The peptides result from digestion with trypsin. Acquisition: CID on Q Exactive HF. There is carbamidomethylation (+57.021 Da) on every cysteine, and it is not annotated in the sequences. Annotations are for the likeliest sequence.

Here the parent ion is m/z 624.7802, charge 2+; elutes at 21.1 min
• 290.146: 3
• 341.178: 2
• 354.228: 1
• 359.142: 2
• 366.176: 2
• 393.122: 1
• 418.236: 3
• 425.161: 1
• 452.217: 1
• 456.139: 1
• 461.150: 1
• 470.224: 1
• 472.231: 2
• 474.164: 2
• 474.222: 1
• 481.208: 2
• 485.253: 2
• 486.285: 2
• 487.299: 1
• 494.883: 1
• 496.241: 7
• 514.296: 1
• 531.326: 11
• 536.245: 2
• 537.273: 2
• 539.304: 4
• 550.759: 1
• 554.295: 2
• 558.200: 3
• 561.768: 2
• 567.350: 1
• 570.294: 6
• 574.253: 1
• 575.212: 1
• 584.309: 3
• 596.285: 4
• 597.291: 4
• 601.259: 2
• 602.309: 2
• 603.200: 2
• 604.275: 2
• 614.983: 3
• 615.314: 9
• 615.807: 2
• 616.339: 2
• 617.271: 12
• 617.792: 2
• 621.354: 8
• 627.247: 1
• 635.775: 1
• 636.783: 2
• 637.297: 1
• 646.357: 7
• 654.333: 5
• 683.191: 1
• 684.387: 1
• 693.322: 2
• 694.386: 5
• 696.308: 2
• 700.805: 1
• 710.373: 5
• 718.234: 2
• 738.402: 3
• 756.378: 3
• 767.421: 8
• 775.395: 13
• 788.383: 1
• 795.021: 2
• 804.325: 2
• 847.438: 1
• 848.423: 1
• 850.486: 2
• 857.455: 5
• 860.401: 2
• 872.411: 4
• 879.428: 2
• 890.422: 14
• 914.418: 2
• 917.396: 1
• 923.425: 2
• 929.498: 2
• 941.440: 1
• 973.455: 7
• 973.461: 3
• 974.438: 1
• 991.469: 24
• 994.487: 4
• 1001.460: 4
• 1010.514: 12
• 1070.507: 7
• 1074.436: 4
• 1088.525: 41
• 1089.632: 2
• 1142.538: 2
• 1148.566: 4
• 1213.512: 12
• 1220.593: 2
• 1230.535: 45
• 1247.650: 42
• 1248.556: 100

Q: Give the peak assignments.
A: 290.146 [y2] | 418.236 [y3] | 531.326 [y4] | 646.357 [y5] | 775.395 [y6] | 890.422 [y7] | 991.469 [y8] | 496.241 [y8(2+)] | 1088.525 [y9] | 359.142 [b3] | 474.164 [b4] | 603.200 [b5] | 718.234 [b6] | 1074.436 [b9] | 514.296 [y4-17] | 872.411 [y7-18] | 973.461 [y8-18] | 974.438 [y8-17] | 1070.507 [y9-18] | 536.245 [y9-17(2+)] | 575.212 [a5] | 1248.556 [parent] | 461.150 [int TDED]

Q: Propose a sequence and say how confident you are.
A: CPTDEDLKDR
ID confidence: almost certain, 99%

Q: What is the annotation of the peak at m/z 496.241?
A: The ion observed at m/z 496.241 is y8(2+). It represents the last 8 residues (TDEDLKDR), charge 2+.

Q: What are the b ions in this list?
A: b3, b4, b5, b6 and b9.

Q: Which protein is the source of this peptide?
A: Heterogeneous nuclear ribonucleoprotein U-like protein 1 (Hnrnpul1, Q8VDM6), residues 533 to 542.

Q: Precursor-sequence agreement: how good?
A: With a calculated m/z of 624.7799, the error comes to +0.5 ppm.